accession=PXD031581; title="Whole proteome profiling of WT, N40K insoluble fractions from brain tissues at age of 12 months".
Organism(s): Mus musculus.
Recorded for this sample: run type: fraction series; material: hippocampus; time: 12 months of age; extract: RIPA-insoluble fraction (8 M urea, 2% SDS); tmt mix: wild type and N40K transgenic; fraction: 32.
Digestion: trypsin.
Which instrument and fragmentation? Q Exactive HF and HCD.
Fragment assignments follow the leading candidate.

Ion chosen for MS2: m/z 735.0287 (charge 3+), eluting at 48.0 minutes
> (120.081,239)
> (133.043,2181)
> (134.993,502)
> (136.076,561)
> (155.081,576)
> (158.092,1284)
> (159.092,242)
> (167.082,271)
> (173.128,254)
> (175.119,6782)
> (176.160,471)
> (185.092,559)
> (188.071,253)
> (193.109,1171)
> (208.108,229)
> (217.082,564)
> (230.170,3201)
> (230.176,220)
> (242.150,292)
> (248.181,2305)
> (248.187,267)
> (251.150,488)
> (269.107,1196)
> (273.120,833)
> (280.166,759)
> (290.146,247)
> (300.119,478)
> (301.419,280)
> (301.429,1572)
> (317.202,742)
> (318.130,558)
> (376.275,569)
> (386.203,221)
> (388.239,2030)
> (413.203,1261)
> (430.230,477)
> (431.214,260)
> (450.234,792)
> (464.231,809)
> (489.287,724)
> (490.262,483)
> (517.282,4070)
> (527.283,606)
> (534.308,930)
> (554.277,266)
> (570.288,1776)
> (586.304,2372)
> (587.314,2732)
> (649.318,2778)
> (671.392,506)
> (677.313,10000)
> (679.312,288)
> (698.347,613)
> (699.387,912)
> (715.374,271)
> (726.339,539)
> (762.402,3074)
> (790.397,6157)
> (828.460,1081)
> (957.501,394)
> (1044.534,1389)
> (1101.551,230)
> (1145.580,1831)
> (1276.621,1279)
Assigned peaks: 175.119 -> y1 +R | 290.146 -> y2 +D | 490.262 -> y4 +SL | 587.314 -> y5 +P | 715.374 -> y6 +Q | 828.460 -> y7 +L | 957.501 -> y8 +E | 1044.534 -> y9 +S | 1145.580 -> y10 +T | 1276.621 -> y11 +M | 317.202 -> b1 +(tmt)-S | 388.239 -> b2 +A | 517.282 -> b3 +E | 677.313 -> b4 +C(cam) | 790.397 -> b5 +L | 464.231 -> b6(2+) +H | 158.092 -> y1-NH3 | 273.120 -> y2-NH3 | 386.203 -> y3-NH3 | 570.288 -> y5-NH3 | 698.347 -> y6-NH3 | 679.312 -> b10-H2O(2+) | 489.287 -> a3 | 649.318 -> a4 | 762.402 -> a5 | 167.082 -> internal PS-H2O | 185.092 -> internal PS | 217.082 -> internal SE | 242.150 -> internal LQ | 251.150 -> internal LH | 269.107 -> internal HM | 300.119 -> internal TSE-H2O | 318.130 -> internal TSE | 413.203 -> internal PSLD | 431.214 -> internal TSEL | 133.043 -> imm(C(cam)) | 230.170 -> cleaved tag
Top candidate: (tmt)-SAEC(cam)LHMTSELQPSLDR
Reliability: 0.99
Mods: a TMT 6/10/11-plex tag on the N-terminus and carbamidomethylation on C4
Monoisotopic mass: 2202.0612 Da
Precursor mass error: +1.4 ppm
Backbone bonds with an ion: 15 of 16
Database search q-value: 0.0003
From protein: Regulating synaptic membrane exocytosis protein 1 (Rims1, Q99NE5)